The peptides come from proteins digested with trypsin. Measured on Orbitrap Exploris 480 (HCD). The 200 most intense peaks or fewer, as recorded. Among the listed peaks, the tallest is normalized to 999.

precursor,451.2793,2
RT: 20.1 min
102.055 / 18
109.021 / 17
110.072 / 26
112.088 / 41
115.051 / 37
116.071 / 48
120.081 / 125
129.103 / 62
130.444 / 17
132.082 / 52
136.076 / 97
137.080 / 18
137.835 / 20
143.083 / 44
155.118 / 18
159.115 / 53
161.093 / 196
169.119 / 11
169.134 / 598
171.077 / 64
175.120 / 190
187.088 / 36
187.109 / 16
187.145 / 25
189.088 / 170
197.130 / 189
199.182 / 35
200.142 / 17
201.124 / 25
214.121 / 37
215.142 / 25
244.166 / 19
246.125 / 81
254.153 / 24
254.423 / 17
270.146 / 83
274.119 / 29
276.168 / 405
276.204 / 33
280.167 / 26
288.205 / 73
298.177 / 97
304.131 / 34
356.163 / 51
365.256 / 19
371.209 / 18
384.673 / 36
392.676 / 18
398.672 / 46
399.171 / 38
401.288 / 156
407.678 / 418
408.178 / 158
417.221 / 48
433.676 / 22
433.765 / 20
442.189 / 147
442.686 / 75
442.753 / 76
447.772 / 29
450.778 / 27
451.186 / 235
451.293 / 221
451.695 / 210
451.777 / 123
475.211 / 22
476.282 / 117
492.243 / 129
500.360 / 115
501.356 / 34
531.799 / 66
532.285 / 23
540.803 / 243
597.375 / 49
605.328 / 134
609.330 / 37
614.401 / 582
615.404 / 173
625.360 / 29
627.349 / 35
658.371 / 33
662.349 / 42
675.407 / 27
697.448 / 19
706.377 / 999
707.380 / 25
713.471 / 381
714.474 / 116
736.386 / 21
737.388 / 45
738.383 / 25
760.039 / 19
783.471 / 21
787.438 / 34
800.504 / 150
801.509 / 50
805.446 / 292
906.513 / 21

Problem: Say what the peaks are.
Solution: 175.120 (y(1)), 288.205 (y(2)), 401.288 (y(3)), 500.360 (y(4)), 614.401 (y(5)), 713.471 (y(6)), 800.504 (y(7)), 189.088 (b(2)), 597.375 (y(5)-NH3), 783.471 (y(7)-NH3), 171.077 (b(2)-H2O), 270.146 (b(3)-H2O), 161.093 (a(2)), 112.088 (imm. R-NH3), 615.404 (y(5) isotope), 714.474 (y(6) isotope), 801.509 (y(7) isotope)

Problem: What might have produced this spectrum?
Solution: TSVNVLLR (secure, 99%)